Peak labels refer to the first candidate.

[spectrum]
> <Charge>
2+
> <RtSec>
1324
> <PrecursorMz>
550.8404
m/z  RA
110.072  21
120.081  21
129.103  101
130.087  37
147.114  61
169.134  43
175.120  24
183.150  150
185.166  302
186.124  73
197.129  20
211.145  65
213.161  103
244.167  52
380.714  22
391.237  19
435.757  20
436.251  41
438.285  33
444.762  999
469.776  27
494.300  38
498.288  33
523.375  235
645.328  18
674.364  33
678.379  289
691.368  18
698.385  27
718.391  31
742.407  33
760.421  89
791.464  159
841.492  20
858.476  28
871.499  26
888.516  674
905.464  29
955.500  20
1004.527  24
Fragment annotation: Imm-F (120.081), y_1-H2O (129.103), y_1-NH3 (130.087), y_1 (147.114), VP-CO internal (169.134), PI-CO internal (183.150), a_2 (185.166), VP internal (197.129), PI internal (211.145), b_2 (213.161), y_3 (391.237), y_7-NH3++ (436.251), y_7++ (444.762), y_8++ (494.300), PIMR internal (498.288), y_5 (678.379), PIMRPF internal (742.407), y_6 (791.464), y_7-NH3 (871.499), y_7 (888.516)
Rank 1: IVPIMRPFK
Assignment confidence: 99%
Mods: none; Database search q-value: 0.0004; Species: Acididesulfobacillus acetoxydans; Stretches of unproven order: M5-R6, P7-F8

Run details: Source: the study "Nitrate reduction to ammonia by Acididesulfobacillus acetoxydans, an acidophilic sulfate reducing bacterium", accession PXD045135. The biological material was derived from Acididesulfobacillus acetoxydans. Enzymatic digestion was performed using trypsin. Instrument = Orbitrap Exploris 480; fragmentation = HCD.